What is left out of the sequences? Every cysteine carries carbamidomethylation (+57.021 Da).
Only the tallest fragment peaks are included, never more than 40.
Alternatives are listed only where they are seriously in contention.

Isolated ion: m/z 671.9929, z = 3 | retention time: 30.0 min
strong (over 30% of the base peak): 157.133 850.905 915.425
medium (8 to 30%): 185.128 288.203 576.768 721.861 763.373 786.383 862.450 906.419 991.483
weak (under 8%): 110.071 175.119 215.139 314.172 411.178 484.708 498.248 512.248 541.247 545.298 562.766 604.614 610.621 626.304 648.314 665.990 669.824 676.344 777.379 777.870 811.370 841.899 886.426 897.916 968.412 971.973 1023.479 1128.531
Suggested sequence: ALEEESRAHEVSMQELR
Probability: 99%
Modified residues: none
Molecular formula: C82H136N26O31S
Calculated mass: 2012.9586 Da
Cleavages seen: 13 of 16
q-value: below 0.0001
Source protein: Myosin-14 (Myh14, Q6URW6)
Protein's organism: Mus musculus
Residues the ladder does not order: S6-A8, Q14-E15
Marked peaks: 175.12 [y1 +R] | 288.20 [y2 +L] | 545.30 [y4 +QE] | 676.34 [y5 +M] | 763.37 [y6 +S] | 862.45 [y7 +V] | 991.48 [y8 +E] | 1128.53 [y9 +H] | 721.86 [y12^2 +SRA] | 786.38 [y13^2 +E] | 850.91 [y14^2 +E] | 915.43 [y15^2 +E] | 610.62 [y15^3] | 971.97 [y16^2 +L] | 648.31 [y16^3] | 185.13 [b2 +AL] | 314.17 [b3 +E] | 886.43 [b8] | 1023.48 [b9 +H] | 512.25 [b9^2] | 576.77 [b10^2 +E] | 626.30 [b11^2 +V] | 669.82 [b12^2 +S] | 777.38 [y13-H2O^2] | 777.87 [y13-NH3^2] | 841.90 [y14-H2O^2] | 906.42 [y15-H2O^2] | 157.13 [a2] | 665.99 [precursor-H2O^3] | 110.07 [immonium H]

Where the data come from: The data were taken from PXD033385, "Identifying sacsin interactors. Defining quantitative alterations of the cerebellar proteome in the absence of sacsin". Species listed for the study: Homo sapiens and Mus musculus. Digestion: trypsin. The technique used to fragment the peptides was HCD.